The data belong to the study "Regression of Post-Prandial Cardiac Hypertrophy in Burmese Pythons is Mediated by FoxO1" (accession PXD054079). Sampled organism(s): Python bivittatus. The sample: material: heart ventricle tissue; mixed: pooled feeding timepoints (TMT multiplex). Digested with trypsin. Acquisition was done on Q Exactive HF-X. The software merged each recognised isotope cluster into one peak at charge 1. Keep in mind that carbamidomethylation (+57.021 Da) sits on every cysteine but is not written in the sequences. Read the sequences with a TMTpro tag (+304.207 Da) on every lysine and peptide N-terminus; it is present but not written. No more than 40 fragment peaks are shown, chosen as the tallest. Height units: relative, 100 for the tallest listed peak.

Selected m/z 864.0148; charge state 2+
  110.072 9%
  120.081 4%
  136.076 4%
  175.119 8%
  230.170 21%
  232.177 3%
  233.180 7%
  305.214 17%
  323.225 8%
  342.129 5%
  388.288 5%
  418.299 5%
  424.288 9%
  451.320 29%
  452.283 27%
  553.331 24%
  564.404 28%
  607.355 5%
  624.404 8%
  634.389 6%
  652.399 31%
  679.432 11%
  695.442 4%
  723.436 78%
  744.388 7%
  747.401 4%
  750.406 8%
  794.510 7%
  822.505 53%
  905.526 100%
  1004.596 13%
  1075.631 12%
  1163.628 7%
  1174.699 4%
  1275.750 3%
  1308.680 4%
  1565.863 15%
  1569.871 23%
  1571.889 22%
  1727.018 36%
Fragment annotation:
immonium F 120.081
intact tag 305.214
int(PED) 342.129
a1 424.288
y1 451.320
b1 452.283
b2 553.331
y2 564.404
a3 624.404
b3-H2O 634.389
b3 652.399
y3 679.432
a4 695.442
b4 723.436
a5 794.510
b5 822.505
y5 905.526
y6 1004.596
y7 1075.631
b8 1163.628
y8 1174.699
y9 1275.750
p 1727.018
Top hit: FTVAVPEDLK
Confidence in the match: 99%
PTMs: only the fixed ones
Elemental formula: C68[13C]14H133N13[15N]4O22
Monoisotopic mass: 1726.0162 Da
Precursor mass error: -0.7 ppm
Share of listed intensity explained: 77%
Backbone bonds with an ion: 8 of 9
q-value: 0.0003
Protein's organism: Python bivittatus
Order taken from the database: P6-E7